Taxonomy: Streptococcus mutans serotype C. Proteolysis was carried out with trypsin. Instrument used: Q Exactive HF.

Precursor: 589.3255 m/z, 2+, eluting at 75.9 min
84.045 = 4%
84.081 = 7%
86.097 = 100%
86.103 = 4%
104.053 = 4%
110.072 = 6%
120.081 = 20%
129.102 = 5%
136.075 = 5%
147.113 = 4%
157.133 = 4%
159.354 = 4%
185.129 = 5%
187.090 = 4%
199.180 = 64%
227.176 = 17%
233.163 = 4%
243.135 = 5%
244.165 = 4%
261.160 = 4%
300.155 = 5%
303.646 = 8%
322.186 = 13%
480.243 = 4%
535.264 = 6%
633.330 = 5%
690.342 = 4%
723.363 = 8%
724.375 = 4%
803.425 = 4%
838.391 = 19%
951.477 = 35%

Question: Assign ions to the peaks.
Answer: {"imm(K-NH3)": 84.081, "imm(L/I)": 86.097, "imm(F)": 120.081, "y1-H2O": 129.102, "y1": 147.113, "a2": 199.180, "b2": 227.176, "LDA internal": 300.155, "y4": 480.243, "y7": 723.363, "y8": 838.391, "y9": 951.477}

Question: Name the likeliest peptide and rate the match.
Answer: LILDAATDFAK
Probability correct: 99%

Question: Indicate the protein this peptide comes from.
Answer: N-acetyltransferase domain-containing protein (SMU_401c, Q8DVR8), residues 90 to 100.

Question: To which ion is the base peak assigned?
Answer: It is imm(L/I) at m/z 86.097: the immonium ion of leucine or isoleucine.

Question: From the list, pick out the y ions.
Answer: y1, y4, y7, y8 and y9.